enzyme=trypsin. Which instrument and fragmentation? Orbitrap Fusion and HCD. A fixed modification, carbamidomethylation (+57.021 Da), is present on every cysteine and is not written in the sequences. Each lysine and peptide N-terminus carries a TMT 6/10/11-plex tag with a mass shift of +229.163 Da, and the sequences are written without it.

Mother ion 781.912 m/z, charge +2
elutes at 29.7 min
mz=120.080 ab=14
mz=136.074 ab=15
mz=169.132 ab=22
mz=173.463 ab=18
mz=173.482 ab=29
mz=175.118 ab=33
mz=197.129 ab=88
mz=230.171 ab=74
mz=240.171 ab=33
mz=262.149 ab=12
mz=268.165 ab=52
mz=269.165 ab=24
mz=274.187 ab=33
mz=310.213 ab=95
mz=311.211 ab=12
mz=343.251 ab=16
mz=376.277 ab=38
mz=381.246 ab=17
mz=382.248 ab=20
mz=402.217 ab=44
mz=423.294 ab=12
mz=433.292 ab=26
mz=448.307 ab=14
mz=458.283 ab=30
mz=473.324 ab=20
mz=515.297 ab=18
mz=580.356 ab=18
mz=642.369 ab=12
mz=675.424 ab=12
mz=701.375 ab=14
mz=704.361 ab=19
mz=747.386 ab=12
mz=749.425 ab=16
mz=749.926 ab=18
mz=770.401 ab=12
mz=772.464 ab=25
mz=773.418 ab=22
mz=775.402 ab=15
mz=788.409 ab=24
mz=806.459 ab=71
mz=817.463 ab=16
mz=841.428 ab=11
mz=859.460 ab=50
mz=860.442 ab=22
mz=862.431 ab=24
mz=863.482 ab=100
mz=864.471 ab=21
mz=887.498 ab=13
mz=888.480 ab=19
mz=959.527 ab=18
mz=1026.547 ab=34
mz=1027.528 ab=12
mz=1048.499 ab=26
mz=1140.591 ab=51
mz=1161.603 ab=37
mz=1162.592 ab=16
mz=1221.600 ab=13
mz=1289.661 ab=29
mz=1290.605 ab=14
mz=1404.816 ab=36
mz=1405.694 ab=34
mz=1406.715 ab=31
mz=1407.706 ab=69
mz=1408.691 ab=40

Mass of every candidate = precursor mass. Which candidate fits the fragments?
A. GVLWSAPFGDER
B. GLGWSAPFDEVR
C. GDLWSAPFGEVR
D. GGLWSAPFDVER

Chosen: C (GDLWSAPFGEVR). Matched b and y ions stand at 2 for A, 3 for B, 12 for C and 1 for D.

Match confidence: near certain
Ions assigned: 175.12 is y1; 274.19 is y2; 704.36 is y6; 775.40 is y7; 862.43 is y8; 1048.50 is y9; 1161.60 is y10; 402.22 is b2; 515.30 is b3; 701.38 is b4; 788.41 is b5; 859.46 is b6; 1289.66 is b10; 770.40 is b5-H2O; 841.43 is b6-H2O; 120.08 is F immonium; 230.17 is cleaved tag